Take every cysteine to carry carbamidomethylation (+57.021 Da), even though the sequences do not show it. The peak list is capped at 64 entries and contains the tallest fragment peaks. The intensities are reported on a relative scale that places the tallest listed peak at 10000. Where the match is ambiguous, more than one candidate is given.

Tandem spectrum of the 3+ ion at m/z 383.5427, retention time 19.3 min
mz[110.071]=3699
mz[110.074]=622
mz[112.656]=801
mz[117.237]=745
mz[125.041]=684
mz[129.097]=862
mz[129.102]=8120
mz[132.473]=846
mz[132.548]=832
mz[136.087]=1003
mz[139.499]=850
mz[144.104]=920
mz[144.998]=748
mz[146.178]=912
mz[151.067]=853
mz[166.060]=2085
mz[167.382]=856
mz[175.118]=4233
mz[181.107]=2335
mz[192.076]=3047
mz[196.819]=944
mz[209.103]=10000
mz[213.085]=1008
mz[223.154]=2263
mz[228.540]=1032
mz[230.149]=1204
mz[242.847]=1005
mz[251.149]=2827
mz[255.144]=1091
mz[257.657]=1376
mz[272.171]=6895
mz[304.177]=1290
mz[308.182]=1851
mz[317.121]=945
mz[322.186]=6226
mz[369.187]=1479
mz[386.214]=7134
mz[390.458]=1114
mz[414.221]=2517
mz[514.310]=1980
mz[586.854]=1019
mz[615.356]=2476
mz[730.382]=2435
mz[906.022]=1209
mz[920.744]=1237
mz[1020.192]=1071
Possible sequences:
1. AHLPDTKNPR	99%
PTMs: none
Calculated monoisotopic mass: 1147.6098 Da
Share of listed intensity explained: 65%
Cleavages seen: 8 of 9
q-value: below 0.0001
Taxon: Flavobacterium johnsoniae
Order taken from the database: A1-H2
Fragment annotation:
110.07 → imm H
175.12 → y1+
181.11 → a2+
209.10 → b2+
213.09 → PD internal
223.15 → HL-CO internal
230.15 → TK internal
251.15 → HL internal
255.14 → y2-NH3+
257.66 → y4++
272.17 → y2+
304.18 → b3-H2O+
308.18 → y5++
322.19 → b3+
369.19 → y3-NH3+
386.21 → y3+
414.22 → y7++
514.31 → y4+
615.36 → y5+
730.38 → y6+

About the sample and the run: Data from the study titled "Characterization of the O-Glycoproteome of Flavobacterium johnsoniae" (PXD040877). The sample was prepared from Flavobacterium johnsoniae UW101. Recorded for this sample: strain: UW101; extract: SDS-PAGE gel bands, trypsin digest. The peptides come from proteins digested with trypsin. Spectra from Orbitrap Fusion Lumos.